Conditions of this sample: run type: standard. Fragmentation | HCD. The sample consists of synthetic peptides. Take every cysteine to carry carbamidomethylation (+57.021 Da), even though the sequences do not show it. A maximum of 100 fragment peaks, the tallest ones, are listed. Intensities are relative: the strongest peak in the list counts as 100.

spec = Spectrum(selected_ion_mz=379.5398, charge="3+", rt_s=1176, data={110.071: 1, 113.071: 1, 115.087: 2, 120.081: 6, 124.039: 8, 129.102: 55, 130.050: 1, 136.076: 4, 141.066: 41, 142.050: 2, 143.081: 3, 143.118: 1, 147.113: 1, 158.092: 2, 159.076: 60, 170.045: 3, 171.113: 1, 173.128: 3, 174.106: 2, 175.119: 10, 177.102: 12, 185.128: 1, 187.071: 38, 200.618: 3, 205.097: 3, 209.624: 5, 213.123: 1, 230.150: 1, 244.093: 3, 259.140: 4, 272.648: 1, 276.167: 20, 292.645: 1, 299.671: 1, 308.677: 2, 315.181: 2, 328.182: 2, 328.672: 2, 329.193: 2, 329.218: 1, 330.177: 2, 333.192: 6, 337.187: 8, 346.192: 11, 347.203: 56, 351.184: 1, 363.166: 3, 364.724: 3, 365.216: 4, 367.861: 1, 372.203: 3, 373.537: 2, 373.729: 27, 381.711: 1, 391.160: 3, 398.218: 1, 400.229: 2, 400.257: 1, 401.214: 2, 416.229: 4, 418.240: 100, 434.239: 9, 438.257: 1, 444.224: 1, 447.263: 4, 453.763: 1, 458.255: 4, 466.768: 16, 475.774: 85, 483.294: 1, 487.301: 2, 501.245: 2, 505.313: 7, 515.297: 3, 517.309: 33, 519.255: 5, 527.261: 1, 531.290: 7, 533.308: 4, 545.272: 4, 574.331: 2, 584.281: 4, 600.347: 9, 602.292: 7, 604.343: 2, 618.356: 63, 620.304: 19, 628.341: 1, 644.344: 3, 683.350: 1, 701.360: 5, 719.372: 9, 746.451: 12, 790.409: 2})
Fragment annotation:
- y(1), 175.119
- y(2), 276.167
- y(3), 347.203
- y(3)++, 174.106
- y(4), 418.240
- y(4)++, 209.624
- y(5), 517.309
- y(6), 618.356
- y(7), 746.451
- y(7)++, 373.729
- y(8)++, 447.263
- y(9)++, 475.774
- b(2), 187.071
- b(3), 244.093
- b(4), 391.160
- b(5), 519.255
- b(6), 620.304
- b(7), 719.372
- b(8), 790.409
- y(1)-NH3, 158.092
- y(2)-NH3, 259.140
- y(3)-H2O, 329.193
- y(3)-NH3, 330.177
- y(4)-H2O, 400.229
- y(4)-NH3, 401.214
- y(4)-H2O++, 200.618
- y(6)-H2O, 600.347
- y(7)-H2O++, 364.724
- y(7)-NH3++, 365.216
- y(8)-H2O++, 438.257
- y(9)-H2O++, 466.768
- y(10)-H2O++, 531.290
- b(5)-H2O, 501.245
- b(6)-H2O, 602.292
- b(7)-H2O, 701.360
- b(7)-H2O++, 351.184
- a(2), 159.076
- a(4), 363.166
- precursor-H2O+++, 373.537
- internal AA-CO, 115.087
- internal AA, 143.081
- internal VA-CO, 143.118
- internal VA, 171.113
- internal GF-CO, 177.102
- internal GF, 205.097
- internal KT, 230.150
- internal KTV, 329.218
- internal GFK, 333.192
- internal KTVA, 400.257
- internal GFKT, 434.239
- imm F, 120.081
Putative peptide: GEGFKTVAATR (99%)
Modifications: none | Calculated mass: 1135.5986 Da | Cleavages seen: 9 of 10 | Order not fixed by the main ion series: G1-E2